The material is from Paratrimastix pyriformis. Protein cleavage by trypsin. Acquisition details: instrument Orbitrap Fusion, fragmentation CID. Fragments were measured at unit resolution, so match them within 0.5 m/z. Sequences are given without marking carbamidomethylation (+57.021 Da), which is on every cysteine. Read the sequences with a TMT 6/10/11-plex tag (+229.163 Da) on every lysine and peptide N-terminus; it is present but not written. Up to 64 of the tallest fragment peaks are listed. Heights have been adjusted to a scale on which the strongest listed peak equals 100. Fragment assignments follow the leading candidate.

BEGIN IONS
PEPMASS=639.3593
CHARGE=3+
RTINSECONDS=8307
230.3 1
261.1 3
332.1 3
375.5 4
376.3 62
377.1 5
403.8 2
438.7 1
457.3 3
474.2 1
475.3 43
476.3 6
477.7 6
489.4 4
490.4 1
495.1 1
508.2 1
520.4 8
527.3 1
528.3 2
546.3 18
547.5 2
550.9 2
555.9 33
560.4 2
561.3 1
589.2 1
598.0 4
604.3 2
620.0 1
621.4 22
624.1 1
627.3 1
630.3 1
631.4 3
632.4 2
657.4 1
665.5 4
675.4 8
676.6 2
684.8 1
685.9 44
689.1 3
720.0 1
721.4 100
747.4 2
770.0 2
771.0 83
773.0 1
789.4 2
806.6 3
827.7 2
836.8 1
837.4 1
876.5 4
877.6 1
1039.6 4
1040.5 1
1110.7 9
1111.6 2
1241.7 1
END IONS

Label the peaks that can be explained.
y1 +K at 376.3 | y2 +V at 475.3 | y3 +A at 546.3 | y4 +E at 675.4 | y5 +M at 806.6 | y5++ at 403.8 | b5 at 876.5 | b6 +Y at 1039.6 | b6++ at 520.4 | b7 +A at 1110.7 | b7++ at 555.9 | b8++ +M at 621.4 | b9++ +E at 685.9 | b10++ +A at 721.4 | b11++ +V at 771.0 | y2-H2O at 457.3 | y3-H2O at 528.3 | y2 isotope at 476.3 | y3 isotope at 547.5 | y4 isotope at 676.6 | b7 isotope at 1111.6

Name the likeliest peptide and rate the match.
- LYQIEYAMEAVK (0.99)

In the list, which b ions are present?
b5, b6, b7, b8, b9, b10 and b11.

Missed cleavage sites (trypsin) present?
No site was missed.

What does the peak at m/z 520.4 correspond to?
The ion b6++ accounts for m/z 520.4: the first 6 residues (LYQIEY), charge 2+.

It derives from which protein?
Proteasome subunit alpha type (PAPYR_5725, A0ABQ8UI99), residues 19 to 30.